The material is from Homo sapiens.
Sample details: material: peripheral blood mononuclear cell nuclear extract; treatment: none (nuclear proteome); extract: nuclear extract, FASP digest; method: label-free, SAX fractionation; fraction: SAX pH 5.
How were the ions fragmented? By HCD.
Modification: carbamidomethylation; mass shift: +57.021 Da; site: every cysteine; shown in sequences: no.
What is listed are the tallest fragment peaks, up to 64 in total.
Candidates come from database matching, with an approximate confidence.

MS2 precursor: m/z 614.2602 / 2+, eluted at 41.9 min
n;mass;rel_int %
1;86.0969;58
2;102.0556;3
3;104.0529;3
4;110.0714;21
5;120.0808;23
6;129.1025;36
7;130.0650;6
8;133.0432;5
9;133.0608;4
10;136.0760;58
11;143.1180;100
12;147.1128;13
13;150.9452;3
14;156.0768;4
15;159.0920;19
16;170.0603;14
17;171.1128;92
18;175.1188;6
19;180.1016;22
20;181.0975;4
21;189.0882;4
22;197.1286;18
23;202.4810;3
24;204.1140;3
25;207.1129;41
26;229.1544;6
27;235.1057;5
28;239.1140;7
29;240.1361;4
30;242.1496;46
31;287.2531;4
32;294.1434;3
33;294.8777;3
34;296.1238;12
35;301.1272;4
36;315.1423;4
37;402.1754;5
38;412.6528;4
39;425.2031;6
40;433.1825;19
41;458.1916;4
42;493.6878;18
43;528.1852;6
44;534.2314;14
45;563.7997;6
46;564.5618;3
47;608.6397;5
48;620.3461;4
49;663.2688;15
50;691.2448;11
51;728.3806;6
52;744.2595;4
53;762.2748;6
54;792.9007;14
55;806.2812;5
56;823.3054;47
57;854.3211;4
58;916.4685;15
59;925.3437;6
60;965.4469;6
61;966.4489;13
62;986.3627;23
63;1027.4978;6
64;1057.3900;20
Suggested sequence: GLAYCETHYN
Certainty: 99%
Not ruled out: none close
PTMs: only the fixed ones
Elemental formula: C53H74N14O18S
Calculated mass: 1226.5026 Da
Mass error: +2.6 ppm
Intensity explained: 66%
Order taken from the database: G1-L2
Identified fragments: 86.0969 (imm. L/I) | 102.0556 (imm. E) | 110.0714 (imm. H) | 133.0432 (imm. C(cam)) | 133.0608 (y1) | 136.0760 (imm. Y) | 143.1180 (a2) | 171.1128 (b2) | 207.1129 (internal AY-CO) | 235.1057 (internal AY) | 239.1140 (internal TH) | 242.1496 (b3) | 296.1238 (y2) | 301.1272 (internal HY) | 402.1754 (internal THY) | 433.1825 (y3) | 493.6878 (y7^2) | 528.1852 (internal CETH) | 534.2314 (y4) | 663.2688 (y5) | 806.2812 (y6-NH3) | 823.3054 (y6) | 986.3627 (y7) | 1057.3900 (y8)